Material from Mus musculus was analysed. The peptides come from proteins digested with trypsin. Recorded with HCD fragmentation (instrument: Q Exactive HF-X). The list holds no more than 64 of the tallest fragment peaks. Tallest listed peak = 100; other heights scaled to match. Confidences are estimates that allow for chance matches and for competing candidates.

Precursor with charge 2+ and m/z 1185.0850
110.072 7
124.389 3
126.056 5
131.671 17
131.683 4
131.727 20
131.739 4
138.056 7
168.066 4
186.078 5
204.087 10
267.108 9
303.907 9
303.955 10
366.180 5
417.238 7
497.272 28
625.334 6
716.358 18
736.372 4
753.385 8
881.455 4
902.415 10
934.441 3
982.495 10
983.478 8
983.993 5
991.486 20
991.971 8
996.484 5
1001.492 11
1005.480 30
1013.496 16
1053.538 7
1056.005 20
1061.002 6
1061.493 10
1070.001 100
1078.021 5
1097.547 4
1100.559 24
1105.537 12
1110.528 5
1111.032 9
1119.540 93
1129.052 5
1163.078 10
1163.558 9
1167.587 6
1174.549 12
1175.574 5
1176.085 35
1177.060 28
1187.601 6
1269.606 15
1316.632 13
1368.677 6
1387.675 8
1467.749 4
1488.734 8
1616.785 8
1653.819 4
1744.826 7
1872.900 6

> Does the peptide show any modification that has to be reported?
Negative.

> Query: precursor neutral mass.
The neutral mass is 2368.155 Da, from (m/z − 1.00728) × 2.

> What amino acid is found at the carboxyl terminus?
Leucine or isoleucine, written L/I.

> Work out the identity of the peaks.
110.072 → imm. H
267.108 → int HE
366.180 → int HEV
497.272 → y4
625.334 → y5
716.358 → b6
736.372 → y6-NH3
753.385 → y6
881.455 → y7
902.415 → b8
982.495 → y8
983.478 → b9-H2O
996.484 → b18-H2O^2
1001.492 → b9
1005.480 → b18^2
1013.496 → y18^2
1053.538 → y9
1061.002 → b19-H2O^2
1061.493 → b19-NH3^2
1070.001 → b19^2
1078.021 → y19^2
1100.559 → b10
1110.528 → b20-H2O^2
1111.032 → b20-NH3^2
1119.540 → b20^2
1176.085 → parent-H2O^2
1187.601 → b11
1269.606 → y11
1316.632 → b12
1368.677 → y12
1387.675 → b13
1467.749 → y13
1488.734 → b14
1616.785 → b15
1653.819 → y15
1744.826 → b16
1872.900 → b17

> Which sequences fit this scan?
TIETRDGEVVSEATQQQHEVL
Posterior probability: 0.99

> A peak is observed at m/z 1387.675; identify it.
m/z 1387.675 corresponds to b13, i.e. the first 13 residues (TIETRDGEVVSEA), charge 1+.

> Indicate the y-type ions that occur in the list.
y4, y5, y6, y7, y8, y9, y11, y12, y13, y15, y18 and y19.

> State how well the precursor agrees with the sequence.
The theoretical value, m/z 1185.0826, yields a relative error of +2.0 ppm.